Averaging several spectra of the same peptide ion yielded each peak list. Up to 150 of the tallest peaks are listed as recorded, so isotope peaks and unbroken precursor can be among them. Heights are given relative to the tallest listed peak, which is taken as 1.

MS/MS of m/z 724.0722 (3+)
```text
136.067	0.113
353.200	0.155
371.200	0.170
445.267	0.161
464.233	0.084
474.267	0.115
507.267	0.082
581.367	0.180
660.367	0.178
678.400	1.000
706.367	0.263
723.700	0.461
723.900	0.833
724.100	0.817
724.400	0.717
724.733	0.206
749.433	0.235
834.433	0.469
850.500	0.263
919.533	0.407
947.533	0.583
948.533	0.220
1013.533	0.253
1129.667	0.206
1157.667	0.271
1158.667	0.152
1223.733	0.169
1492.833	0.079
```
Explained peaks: y3 = 371.200; y6 = 678.400; y7 = 749.433; y8 = 850.500; y9 = 1013.533; y9++ = 507.267; b6 = 706.367; b7 = 834.433; b8 = 947.533; b8++ = 474.267; b10 = 1157.667; b13 = 1492.833; y3-H2O = 353.200; y6-H2O = 660.367; a8 = 919.533; a10 = 1129.667; b8 M+1 = 948.533; b10 M+1 = 1158.667
Candidate peptides:
- Q[Gln->pyro-Glu]LVRPEQLPIYTAPPLHSK, probability 0.90
Modifications: cyclisation to pyroglutamate on Q1
Calculated mass: 2169.1946 Da
Explained intensity: 58%
Residues the ladder does not order: Q1-E6, P9-I10, P14-L16, H17-K19

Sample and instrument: Taxon: Rattus norvegicus. Tandem mass spectra were obtained by CID.